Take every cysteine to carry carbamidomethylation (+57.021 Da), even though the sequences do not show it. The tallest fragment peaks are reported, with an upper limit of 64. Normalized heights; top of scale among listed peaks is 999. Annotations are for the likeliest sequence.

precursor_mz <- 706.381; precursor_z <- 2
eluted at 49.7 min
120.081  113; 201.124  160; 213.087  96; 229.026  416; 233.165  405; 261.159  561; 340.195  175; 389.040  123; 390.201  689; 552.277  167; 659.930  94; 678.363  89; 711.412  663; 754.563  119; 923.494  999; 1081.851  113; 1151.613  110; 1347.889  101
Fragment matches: 711.412 -> y6 | 923.494 -> y8 +PD | 261.159 -> b2 +LF | 390.201 -> b3 +E | 233.165 -> a2 | 213.087 -> int(PD) | 340.195 -> int(PNK) | 552.277 -> int(PDPNK) | 120.081 -> imm. F
Peptide call: LFEVPDPNKPQK (fairly high, 90%)
Modifications: none | Formula: C65H102N16O19 | Theoretical neutral mass: 1410.7507 Da | Share of listed intensity explained: 74% | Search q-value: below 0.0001 | Protein match: IQ motif and SEC7 domain-containing protein 1 (IQSEC1, Q6DN90) | Species: Homo sapiens | Measured neutral mass: 1410.747 Da

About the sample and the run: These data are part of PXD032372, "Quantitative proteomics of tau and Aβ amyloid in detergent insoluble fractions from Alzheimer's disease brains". Source organism: Homo sapiens. Sample details: material: frontal cortex; clinical group: Alzheimer's disease. The digest was prepared with trypsin. Acquired on Orbitrap Eclipse with HCD.